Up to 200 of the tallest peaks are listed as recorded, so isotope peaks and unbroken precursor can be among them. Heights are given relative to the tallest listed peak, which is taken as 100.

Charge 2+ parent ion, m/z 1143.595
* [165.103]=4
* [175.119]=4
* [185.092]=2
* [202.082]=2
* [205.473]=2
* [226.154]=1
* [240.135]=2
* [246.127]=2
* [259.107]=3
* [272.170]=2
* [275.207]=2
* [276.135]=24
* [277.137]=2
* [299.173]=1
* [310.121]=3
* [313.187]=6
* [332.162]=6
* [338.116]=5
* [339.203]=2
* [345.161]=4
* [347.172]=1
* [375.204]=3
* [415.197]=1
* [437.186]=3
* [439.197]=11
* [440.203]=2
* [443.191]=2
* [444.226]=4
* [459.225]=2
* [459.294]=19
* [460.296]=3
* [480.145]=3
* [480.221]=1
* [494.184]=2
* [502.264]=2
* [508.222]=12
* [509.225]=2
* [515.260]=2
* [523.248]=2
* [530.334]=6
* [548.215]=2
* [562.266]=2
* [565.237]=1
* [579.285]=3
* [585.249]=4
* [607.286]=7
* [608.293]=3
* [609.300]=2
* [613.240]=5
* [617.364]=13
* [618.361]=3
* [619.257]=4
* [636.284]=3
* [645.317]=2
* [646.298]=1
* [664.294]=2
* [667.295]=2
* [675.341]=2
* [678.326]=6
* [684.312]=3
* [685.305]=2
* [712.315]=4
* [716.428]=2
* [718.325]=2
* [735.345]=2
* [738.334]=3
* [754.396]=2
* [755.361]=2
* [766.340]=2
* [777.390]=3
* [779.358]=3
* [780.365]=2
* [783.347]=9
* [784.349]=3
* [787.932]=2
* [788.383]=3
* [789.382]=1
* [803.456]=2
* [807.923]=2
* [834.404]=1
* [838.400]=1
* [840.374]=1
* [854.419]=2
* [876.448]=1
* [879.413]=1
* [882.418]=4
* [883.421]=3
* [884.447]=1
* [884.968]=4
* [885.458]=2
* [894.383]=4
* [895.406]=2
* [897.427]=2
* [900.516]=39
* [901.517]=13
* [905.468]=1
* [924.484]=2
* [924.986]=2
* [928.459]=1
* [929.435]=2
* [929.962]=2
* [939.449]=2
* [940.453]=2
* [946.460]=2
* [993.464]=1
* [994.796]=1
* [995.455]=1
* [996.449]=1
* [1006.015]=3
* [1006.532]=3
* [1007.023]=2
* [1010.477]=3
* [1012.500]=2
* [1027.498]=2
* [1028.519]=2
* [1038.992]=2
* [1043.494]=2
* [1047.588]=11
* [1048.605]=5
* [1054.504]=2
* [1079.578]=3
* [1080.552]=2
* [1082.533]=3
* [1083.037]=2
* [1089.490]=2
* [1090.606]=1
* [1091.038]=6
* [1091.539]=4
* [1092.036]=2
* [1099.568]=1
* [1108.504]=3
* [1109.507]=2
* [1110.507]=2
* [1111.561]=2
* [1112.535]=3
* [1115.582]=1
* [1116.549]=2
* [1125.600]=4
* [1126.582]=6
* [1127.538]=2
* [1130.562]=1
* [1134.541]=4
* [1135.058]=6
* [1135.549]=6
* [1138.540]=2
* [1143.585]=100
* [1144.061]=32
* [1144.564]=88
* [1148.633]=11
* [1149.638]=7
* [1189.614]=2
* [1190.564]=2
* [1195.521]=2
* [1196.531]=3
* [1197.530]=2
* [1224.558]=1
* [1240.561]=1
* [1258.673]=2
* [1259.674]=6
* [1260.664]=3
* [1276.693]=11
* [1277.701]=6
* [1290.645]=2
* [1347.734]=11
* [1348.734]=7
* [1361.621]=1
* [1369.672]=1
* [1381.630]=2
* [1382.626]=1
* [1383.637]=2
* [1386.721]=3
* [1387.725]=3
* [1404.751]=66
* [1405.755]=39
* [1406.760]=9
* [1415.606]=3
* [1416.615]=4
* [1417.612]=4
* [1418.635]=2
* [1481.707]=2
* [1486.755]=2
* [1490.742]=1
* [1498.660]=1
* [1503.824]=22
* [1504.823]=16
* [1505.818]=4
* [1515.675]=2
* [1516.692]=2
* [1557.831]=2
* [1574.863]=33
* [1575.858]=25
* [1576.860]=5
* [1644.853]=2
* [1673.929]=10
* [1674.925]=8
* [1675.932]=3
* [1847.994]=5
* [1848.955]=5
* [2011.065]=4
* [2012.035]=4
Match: FQYC[Propionamide]VAVGAQTFPSVSAPSKK - fairly confident, 90%
Chemical formula: C104H160N26O30S | Monoisotopic mass: 2285.1514 Da | Matched intensity: 61% | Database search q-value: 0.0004 | Protein match: Double-stranded RNA-specific adenosine deaminase (ADAR, P55265) | Residues: 646-666 | Residues whose order the peaks leave open: F1-Q2, P18-S19
Matched peaks: precursor^2+ 1143.585, y14 1404.751, y9 900.516, y14 isotope 1405.755, y16 1574.863, y16 isotope 1575.858, b2 276.135, y15 1503.824, y4 459.294, y15 isotope 1504.823, y9 isotope 901.517, y6 617.364, int. YC[Propionamide]VA 508.222, y13 1347.734, y12 1276.693, y10 1047.588, y11 1148.633, b3 439.197, y17 1673.929, b6 783.347, y14 2nd isotope 1406.760, y17 isotope 1674.925, y11 isotope 1149.638, y13 isotope 1348.734, y12 isotope 1277.701, int. PSK 313.187, y12-17 1259.674, y5 530.334, precursor-17^2+ 1135.058, int. FPS 332.162, int. YC[Propionamide] 338.116, y18 1847.994, y16 2nd isotope 1576.860, b4 613.240, int. C[Propionamide]VA 345.161, a4 585.249, y15 2nd isotope 1505.818, int. C[Propionamide]VAV 444.226, b5 712.315, b7 882.418, y19 2011.065, b6 isotope 784.349, y4 isotope 460.296, int. YC[Propionamide]V 437.186, y19^2+ 1006.015, b7 isotope 883.421, b9 1010.477, y17 2nd isotope 1675.932, int. YC[Propionamide]-28 310.121, b2-17 259.107, a6 755.361, y7 716.428, y18^2+ 924.484, b3 isotope 440.203, int. YC[Propionamide]VA isotope 509.225, b2 isotope 277.137, b10 1138.540, y18^2+ isotope 924.986, y8 803.456, y16-17 1557.831, b8 939.449, b8 isotope 940.453, y2 275.207, int. PS 185.092, y12-18 1258.673, y16^2+ 787.932, int. AVGA 299.173, b9-17 993.464

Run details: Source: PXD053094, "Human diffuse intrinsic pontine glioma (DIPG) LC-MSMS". Biological source: Homo sapiens. Experimental condition: material: anti-Flag immunoprecipitate from whole-cell lysate; extract: Flag affinity pull-down, SDS-PAGE gel bands. The protease used was trypsin. The measurements used Q Exactive HF as the mass spectrometer and HCD for fragmentation.